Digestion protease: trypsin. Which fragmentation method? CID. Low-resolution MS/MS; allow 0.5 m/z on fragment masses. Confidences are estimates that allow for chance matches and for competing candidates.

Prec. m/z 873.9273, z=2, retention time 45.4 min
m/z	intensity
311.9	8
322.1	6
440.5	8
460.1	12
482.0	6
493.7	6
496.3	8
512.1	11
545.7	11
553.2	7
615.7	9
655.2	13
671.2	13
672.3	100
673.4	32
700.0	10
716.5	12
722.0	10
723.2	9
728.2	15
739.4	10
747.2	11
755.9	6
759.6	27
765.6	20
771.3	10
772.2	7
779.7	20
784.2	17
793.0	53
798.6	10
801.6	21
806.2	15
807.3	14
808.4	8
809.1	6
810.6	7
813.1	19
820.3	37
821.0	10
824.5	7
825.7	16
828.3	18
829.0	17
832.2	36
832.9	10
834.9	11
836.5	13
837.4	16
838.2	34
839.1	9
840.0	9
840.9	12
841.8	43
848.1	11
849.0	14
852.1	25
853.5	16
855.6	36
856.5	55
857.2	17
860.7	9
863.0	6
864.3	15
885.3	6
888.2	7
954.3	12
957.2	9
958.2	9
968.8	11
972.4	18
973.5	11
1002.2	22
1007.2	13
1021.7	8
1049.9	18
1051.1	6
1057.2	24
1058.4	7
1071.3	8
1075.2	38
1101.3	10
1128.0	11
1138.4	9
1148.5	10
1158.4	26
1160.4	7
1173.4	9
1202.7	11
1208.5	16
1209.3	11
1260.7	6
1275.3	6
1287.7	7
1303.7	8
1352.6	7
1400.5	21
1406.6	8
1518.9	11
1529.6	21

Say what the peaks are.
460.1 -> y4, 655.2 -> y6-NH3, 672.3 -> y6, 673.4 -> y6 13C, 747.2 -> a7, 771.3 -> y7, 828.3 -> y8, 832.2 -> b8, 972.4 -> y10, 973.5 -> y10 13C, 1075.2 -> b11, 1101.3 -> y11, 1400.5 -> b14, 1529.6 -> b15

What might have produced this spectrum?
TQEISSEGSGVPDLEAK
Est. probability: 0.99

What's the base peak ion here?
The peak at m/z 672.3 is assigned to y6, which represents the last 6 residues (PDLEAK), charge 1+.

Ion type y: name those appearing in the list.
y4, y6, y7, y8, y10 and y11.

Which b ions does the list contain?
b8, b11, b14 and b15.